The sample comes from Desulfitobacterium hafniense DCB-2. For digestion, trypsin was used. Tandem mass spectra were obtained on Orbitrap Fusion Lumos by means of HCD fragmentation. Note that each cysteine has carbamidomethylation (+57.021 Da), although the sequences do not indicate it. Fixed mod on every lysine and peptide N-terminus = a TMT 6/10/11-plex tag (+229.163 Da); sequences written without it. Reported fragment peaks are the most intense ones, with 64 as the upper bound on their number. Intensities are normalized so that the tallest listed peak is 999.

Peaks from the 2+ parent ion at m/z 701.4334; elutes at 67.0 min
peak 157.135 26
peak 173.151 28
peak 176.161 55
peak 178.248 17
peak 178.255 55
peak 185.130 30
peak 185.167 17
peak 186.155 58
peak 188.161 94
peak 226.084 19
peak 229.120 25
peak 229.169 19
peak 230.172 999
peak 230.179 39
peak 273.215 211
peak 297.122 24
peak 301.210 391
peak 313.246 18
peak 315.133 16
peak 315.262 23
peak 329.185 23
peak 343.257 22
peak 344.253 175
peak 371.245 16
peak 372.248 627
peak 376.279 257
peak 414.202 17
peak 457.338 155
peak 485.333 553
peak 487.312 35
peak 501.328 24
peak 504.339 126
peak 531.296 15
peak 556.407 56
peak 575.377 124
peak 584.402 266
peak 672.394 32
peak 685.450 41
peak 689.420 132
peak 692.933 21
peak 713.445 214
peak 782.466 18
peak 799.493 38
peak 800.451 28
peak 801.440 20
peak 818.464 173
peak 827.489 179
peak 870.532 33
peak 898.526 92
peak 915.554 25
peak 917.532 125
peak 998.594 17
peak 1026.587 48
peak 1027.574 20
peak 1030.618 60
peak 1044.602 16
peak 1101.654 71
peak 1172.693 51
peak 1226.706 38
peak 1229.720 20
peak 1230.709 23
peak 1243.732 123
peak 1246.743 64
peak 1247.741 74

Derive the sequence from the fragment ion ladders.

Converting the precursor at m/z 701.4334 (2+) to neutral mass gives 1400.852 Da.

y-ion series, C-terminus onward, starting at 19.018 (water plus a proton):
y1 376.279: +357.261 = K(+229.16)
y2 504.339: +128.060 = Q
y3 575.377: +71.038 = A
y4 689.420: +114.043 = N
y5 818.464: +129.044 = E
y6 917.532: +99.068 = V
y7 1030.618: +113.086 = L/I
y8 1101.654: +71.036 = A
From the end of the y ladder to the whole peptide (MH+): 300.21 = A with the terminal +229.16

Starting from a proton (1.007), the b series reads from the N-terminus:
b1 301.210: +300.203 = A with the terminal +229.16
b2 372.248: +71.038 = A
b3 485.333: +113.085 = L/I
b4 584.402: +99.069 = V
b5 713.445: +129.043 = E
b6 827.489: +114.044 = N
b7 898.526: +71.037 = A
b8 1026.587: +128.061 = Q
Remaining mass between the last b ion and MH+ - H2O: 357.26 = K(+229.16)

The matched peptide is AALVENAQK, calculated mass 1400.839 Da. These steps cannot tell L from I.

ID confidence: 99%
Identified fragments: [(157.135, "internal AL-CO"), (185.130, "internal AL"), (229.120, "internal VE"), (230.172, "tag ion"), (273.215, "a_1"), (297.122, "internal ENA-H2O"), (301.210, "b_1"), (315.133, "internal ENA"), (344.253, "a_2"), (372.248, "b_2"), (376.279, "y_1"), (414.202, "internal VENA"), (457.338, "a_3"), (485.333, "b_3"), (487.312, "y_2-NH3"), (504.339, "y_2"), (556.407, "a_4"), (575.377, "y_3"), (584.402, "b_4"), (672.394, "y_4-NH3"), (685.450, "a_5"), (689.420, "y_4"), (713.445, "b_5"), (799.493, "a_6"), (800.451, "y_5-H2O"), (801.440, "y_5-NH3"), (818.464, "y_5"), (827.489, "b_6"), (870.532, "a_7"), (898.526, "b_7"), (917.532, "y_6"), (998.594, "a_8"), (1026.587, "b_8"), (1030.618, "y_7"), (1101.654, "y_8")]